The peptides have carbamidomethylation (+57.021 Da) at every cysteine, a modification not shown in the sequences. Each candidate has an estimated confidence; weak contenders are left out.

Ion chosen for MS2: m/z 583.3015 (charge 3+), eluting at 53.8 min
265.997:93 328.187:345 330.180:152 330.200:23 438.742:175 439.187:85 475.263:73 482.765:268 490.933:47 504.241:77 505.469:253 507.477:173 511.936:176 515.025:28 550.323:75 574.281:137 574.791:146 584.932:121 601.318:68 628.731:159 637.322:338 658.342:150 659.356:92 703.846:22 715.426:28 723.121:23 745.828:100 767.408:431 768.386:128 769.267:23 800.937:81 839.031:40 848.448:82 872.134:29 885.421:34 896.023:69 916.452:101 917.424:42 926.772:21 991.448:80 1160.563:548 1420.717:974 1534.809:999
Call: DVLFLKDCVGPEVEK
How sure: 99%
Chemical formula: C78H126N18O25S | Precursor error: -2.0 ppm | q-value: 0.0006
Fragment matches:
265.997 93 ?
328.187 345 b3
330.180 152 ?
330.200 23 ?
438.742 175 ?
439.187 85 ?
475.263 73 b4
482.765 268 ?
490.933 47 ?
504.241 77 ?
505.469 253 ?
507.477 173 ?
511.936 176 y13(3+)
515.025 28 ?
550.323 75 ?
574.281 137 ?
574.791 146 ?
584.932 121 ?
601.318 68 y5
628.731 159 ?
637.322 338 y11(2+)
658.342 150 y6
659.356 92 ?
703.846 22 ?
715.426 28 ?
723.121 23 ?
745.828 100 ?
767.408 431 y13(2+)
768.386 128 ?
769.267 23 ?
800.937 81 ?
839.031 40 ?
848.448 82 ?
872.134 29 ?
885.421 34 ?
896.023 69 ?
916.452 101 ?
917.424 42 y8
926.772 21 ?
991.448 80 ?
1160.563 548 y10
1420.717 974 y12
1534.809 999 ?

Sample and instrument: Enzymatic digestion was performed using trypsin. MS instrument: Q Exactive.